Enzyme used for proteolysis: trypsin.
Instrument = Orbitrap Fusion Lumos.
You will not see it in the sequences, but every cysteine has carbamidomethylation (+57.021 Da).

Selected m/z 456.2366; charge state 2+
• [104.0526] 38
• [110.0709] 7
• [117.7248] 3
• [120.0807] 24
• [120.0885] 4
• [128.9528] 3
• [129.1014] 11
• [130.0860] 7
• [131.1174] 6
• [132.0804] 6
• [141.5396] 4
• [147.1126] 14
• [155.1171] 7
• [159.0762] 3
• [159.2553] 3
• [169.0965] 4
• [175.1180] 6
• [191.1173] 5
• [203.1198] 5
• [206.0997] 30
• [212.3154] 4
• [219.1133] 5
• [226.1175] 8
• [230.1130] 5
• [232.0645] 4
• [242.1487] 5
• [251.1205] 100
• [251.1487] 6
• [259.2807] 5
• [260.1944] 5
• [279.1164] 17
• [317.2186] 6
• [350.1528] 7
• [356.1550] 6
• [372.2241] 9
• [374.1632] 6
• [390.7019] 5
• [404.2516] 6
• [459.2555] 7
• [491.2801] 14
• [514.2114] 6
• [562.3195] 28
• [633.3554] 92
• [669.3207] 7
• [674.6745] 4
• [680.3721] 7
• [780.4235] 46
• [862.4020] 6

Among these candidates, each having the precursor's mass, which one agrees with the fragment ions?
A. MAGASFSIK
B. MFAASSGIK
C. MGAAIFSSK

Candidate B, MFAASSGIK. Matches among the b and y ions: 3 for A, 10 for B and 2 for C.

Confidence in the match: firm
Peaks accounted for:
147.1126  y_1
260.1944  y_2
317.2186  y_3
404.2516  y_4
491.2801  y_5
562.3195  y_6
633.3554  y_7
780.4235  y_8
279.1164  b_2
350.1528  b_3
129.1014  y_1-H2O
130.0860  y_1-NH3
251.1205  a_2
159.0762  int AS
191.1173  int FA-CO
219.1133  int FA
230.1130  int AAS
104.0526  imm(M)
120.0807  imm(F)